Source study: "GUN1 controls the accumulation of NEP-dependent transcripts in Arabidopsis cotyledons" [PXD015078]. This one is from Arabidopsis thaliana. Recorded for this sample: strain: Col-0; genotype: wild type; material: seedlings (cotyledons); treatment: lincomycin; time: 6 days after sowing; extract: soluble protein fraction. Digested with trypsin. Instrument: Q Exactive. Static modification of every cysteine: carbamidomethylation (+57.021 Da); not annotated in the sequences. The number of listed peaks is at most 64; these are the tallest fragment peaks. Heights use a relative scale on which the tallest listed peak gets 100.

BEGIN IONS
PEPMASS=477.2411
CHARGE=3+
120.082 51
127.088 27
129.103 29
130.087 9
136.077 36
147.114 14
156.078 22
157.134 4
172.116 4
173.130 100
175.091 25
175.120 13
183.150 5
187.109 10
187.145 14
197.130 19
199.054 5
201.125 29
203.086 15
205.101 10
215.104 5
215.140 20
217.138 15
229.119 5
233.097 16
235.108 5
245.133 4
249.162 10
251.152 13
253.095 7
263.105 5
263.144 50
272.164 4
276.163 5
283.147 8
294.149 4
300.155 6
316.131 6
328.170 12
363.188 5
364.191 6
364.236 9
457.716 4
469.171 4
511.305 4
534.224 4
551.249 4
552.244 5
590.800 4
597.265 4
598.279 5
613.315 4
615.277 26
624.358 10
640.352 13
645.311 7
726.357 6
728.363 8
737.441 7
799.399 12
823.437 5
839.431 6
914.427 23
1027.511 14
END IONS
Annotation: 147.11 -> y1 +K | 363.19 -> y3 +SE | 615.28 -> y5 +HD | 728.36 -> y6 +I | 799.40 -> y7 +A | 914.43 -> y8 +D | 457.72 -> y8^2+ | 1027.51 -> y9 +L | 201.13 -> b2 +SL | 272.16 -> b3 +A | 129.10 -> y1-H2O | 130.09 -> y1-NH3 | 597.27 -> y5-H2O | 173.13 -> a2 | 300.16 -> int(LDA) | 469.17 -> int(HDSE)
Candidate peptides:
- SLAMLDAIHDSEK [0.99]
Modifications: none
Molecular formula: C60H100N16O22S
Monoisotopic mass: 1428.6919 Da
Error: +6.7 ppm
Backbone bonds with an ion: 9 of 12
Order taken from the database: S1-L2, H9-D10, S11-E12